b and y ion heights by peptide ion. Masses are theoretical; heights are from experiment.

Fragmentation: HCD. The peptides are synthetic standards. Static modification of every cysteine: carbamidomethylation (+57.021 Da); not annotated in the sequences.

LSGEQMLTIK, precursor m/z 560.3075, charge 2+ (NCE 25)
147.113 15.7 = y1
201.123 72.0 = b2
258.145 2.9 = b3
260.197 9.4 = y2
361.245 19.1 = y3
367.217 3.4 = y6++
387.187 7.0 = b4
431.739 2.4 = y7++
474.329 9.9 = y4
503.766 23.1 = y9++
515.246 2.8 = b5
605.369 13.7 = y5
646.286 3.9 = b6
733.428 28.5 = y6
759.371 3.4 = b7
860.418 2.4 = b8
862.470 9.8 = y7
919.492 100.0 = y8
973.502 2.0 = b9
1006.524 87.4 = y9

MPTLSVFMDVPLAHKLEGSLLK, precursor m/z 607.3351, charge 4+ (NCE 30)
147.113 7.0 = y1
187.144 2.0 = y3++
260.197 8.0 = y2
435.934 25.8 = y12+++
443.232 1.3 = b4
468.957 2.3 = y13+++
512.811 3.8 = y9++
530.264 5.2 = b5
548.330 9.7 = y10++
604.872 6.4 = y11++
629.333 10.2 = b6
646.377 3.8 = y6
653.398 100.0 = y12++
702.932 14.4 = y13++
759.461 5.3 = y7
760.446 34.1 = y14++
765.764 1.9 = y21+++
776.401 10.6 = b7
825.966 17.4 = y15++
887.556 7.6 = y8
899.500 4.6 = y16++
992.550 2.2 = y18++
1022.469 18.3 = b9
1099.616 1.9 = y20++

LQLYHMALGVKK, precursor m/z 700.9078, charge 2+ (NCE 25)
147.113 32.0 = y1
242.150 100.0 = b2
275.208 34.6 = y2
355.234 42.5 = b3
374.276 2.2 = y3
431.298 19.1 = y4
442.263 9.6 = y8++
518.297 6.8 = b4
523.794 10.1 = y9++
544.382 9.8 = y5
580.336 66.4 = y10++
615.419 17.2 = y6
627.855 2.9 = b11++
644.366 30.2 = y11++
655.356 17.9 = b5
746.459 27.2 = y7
786.397 11.5 = b6
857.434 9.8 = b7
883.518 50.4 = y8
970.518 14.0 = b8
1027.539 12.7 = b9
1046.582 47.6 = y9
1126.608 55.8 = b10
1159.666 51.7 = y10
1254.703 13.0 = b11

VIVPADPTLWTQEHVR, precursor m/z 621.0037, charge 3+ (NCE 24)
175.119 1.8 = y1
206.127 0.1 = y3++
213.160 67.0 = b2
270.648 0.1 = y4++
274.187 1.3 = y2
312.228 12.5 = b3
334.677 0.2 = y5++
385.201 1.0 = y6++
409.281 0.3 = b4
411.246 2.1 = y3
478.241 1.1 = y7++
534.783 0.6 = y8++
540.289 1.9 = y4
585.307 0.4 = y9++
633.833 17.5 = y10++
668.347 2.3 = y5
691.347 7.5 = y11++
726.865 5.2 = y12++
769.395 5.8 = y6
775.392 100.0 = y13++
824.926 34.2 = y14++
881.468 0.9 = y15++
906.529 0.2 = b9
955.474 5.9 = y7
1068.558 1.1 = y8
1169.606 0.5 = y9
1266.659 4.2 = y10
1381.686 0.6 = y11
1452.723 0.4 = y12

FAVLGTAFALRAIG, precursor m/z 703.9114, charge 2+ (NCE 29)
189.123 3.5 = y2
219.113 78.7 = b2
260.160 1.2 = y3
318.181 74.1 = b3
416.262 10.8 = y4
431.265 9.9 = b4
488.287 4.2 = b5
529.346 10.3 = y5
545.324 1.6 = y11++
574.335 4.7 = b11++
589.334 2.3 = b6
594.859 1.3 = y12++
600.383 17.9 = y6
609.853 7.1 = b12++
630.377 0.8 = y13++
660.372 3.4 = b7
666.395 0.9 = b13++
747.451 37.1 = y7
807.440 1.4 = b8
818.488 26.0 = y8
878.477 1.3 = b9
919.536 26.0 = y9
976.557 100.0 = y10
1089.641 48.2 = y11
1147.662 3.3 = b11
1188.710 9.9 = y12
1218.699 8.0 = b12
1259.747 1.5 = y13

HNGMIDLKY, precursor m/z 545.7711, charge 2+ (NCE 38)
182.081 12.5 = y1
252.109 68.0 = b2
309.131 18.6 = b3
310.176 34.8 = y2
423.260 8.3 = y3
440.171 45.9 = b4
538.287 2.6 = y4
553.255 22.8 = b5
651.371 1.3 = y5
668.282 100.0 = b6
781.366 15.5 = b7
839.433 1.6 = y7
953.476 2.2 = y8

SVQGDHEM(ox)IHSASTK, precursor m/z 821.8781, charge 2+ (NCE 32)
147.113 17.2 = y1
187.108 37.3 = b2
248.160 36.2 = y2
315.166 20.4 = b3
335.193 69.4 = y3
406.230 44.8 = y4
487.215 11.9 = b5
493.262 100.0 = y5
575.751 26.4 = b10++
578.774 66.6 = y10++
619.267 21.4 = b11++
624.274 34.2 = b6
630.321 64.2 = y6
636.288 10.3 = y11++
654.786 19.9 = b12++
664.799 44.2 = y12++
698.302 37.0 = b13++
728.828 44.2 = y13++
743.405 9.3 = y7
748.825 21.9 = b14++
753.316 31.2 = b7
778.362 12.8 = y14++
890.440 19.7 = y8
900.352 24.8 = b8
1013.436 38.4 = b9
1019.483 21.8 = y9
1150.495 30.2 = b10
1156.542 33.7 = y10
1237.527 10.7 = b11
1271.568 8.2 = y11
1308.564 10.9 = b12
1328.590 32.9 = y12

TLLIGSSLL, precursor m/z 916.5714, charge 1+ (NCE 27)
215.139 25.0 = b2
245.186 3.7 = y2
328.223 100.0 = b3
332.218 2.8 = y3
419.250 2.6 = y4
441.307 39.6 = b4
476.271 18.4 = y5
498.329 21.9 = b5
585.361 23.4 = b6
589.356 56.2 = y6
672.393 40.6 = b7
702.440 30.6 = y7
785.477 28.5 = b8

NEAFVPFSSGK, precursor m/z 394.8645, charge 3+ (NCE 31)
147.113 14.0 = y1
204.134 12.7 = y2
244.093 93.6 = b2
263.137 9.4 = y5++
291.166 7.0 = y3
311.663 34.5 = y6++
315.130 100.0 = b3
361.198 5.8 = y7++
378.198 19.4 = y4
462.198 14.1 = b4
525.267 19.6 = y5
561.267 2.0 = b5
622.320 25.7 = y6
658.320 1.3 = b6